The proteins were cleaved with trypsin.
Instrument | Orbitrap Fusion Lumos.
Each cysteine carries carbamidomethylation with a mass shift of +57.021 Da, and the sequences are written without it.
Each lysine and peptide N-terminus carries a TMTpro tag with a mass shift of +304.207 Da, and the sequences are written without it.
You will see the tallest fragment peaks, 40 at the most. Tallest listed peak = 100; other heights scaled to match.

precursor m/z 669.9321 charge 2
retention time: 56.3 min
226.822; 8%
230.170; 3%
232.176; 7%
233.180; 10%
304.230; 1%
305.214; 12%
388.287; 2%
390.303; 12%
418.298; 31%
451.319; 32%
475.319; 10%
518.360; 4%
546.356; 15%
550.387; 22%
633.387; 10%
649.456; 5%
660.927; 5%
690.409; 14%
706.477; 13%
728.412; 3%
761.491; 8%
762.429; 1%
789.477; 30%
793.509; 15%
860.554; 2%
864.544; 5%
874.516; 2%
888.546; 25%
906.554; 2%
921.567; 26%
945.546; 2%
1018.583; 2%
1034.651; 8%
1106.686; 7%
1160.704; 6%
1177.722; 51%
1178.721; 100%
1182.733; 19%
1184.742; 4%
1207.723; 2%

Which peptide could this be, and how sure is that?
  LGASGVVK	99%

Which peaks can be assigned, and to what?
y1+	451.319
y2+	550.387
y3+	649.456
y4+	706.477
y5+	793.509
y6+	864.544
y7+	921.567
b1+	418.298
b2+	475.319
b3+	546.356
b4+	633.387
b5+	690.409
b6+	789.477
b7+	888.546
a1+	390.303
a3+	518.360
a7+	860.554
prec-H2O++	660.927
intact tag	305.214